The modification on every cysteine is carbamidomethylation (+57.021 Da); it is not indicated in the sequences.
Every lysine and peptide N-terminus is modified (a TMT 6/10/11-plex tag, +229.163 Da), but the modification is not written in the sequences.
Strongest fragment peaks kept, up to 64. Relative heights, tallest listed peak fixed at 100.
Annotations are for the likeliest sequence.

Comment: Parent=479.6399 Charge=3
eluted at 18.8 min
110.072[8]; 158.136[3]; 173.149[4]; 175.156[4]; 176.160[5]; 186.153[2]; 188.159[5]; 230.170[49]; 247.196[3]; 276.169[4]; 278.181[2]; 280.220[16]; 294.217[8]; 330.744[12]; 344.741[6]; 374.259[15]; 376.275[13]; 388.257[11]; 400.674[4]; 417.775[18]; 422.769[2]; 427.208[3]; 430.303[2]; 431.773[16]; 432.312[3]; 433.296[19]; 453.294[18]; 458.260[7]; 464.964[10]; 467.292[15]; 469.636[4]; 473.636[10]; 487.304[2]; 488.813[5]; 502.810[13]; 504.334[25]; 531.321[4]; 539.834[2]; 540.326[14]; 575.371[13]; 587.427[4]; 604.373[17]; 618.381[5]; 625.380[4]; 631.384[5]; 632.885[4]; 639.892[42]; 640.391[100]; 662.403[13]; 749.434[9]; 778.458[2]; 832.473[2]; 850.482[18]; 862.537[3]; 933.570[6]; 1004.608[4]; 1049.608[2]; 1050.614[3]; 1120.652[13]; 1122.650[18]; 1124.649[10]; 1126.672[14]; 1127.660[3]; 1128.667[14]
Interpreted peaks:
376.28  y1 +K
433.30  y2 +G
504.33  y3 +A
575.37  y4 +A
662.40  y5 +S
749.43  y6 +S
850.48  y7 +T
587.43  b1 +K
294.22  b1(2+)
344.74  b2(2+) +T
388.26  b3(2+) +S
862.54  b4 +S
431.77  b4(2+)
933.57  b5 +A
467.29  b5(2+)
1004.61  b6 +A
502.81  b6(2+)
531.32  b7(2+) +G
487.30  y3-17
832.47  y7-18
422.77  b4-18(2+)
473.64  parent-18(3+)
230.17  intact tag
Top candidate: KTSSAAGK, firm
Modifications: only the fixed ones
Formula: C54[13C]12H116N13[15N]3O18
Theoretical neutral mass: 1435.8967 Da
Mass error: +0.8 ppm
Residues the ladder does not order: none

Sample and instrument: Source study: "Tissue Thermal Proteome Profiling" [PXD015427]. The sample material stems from Rattus norvegicus. The proteins were cleaved with trypsin. Data were collected with HCD fragmentation on Q Exactive.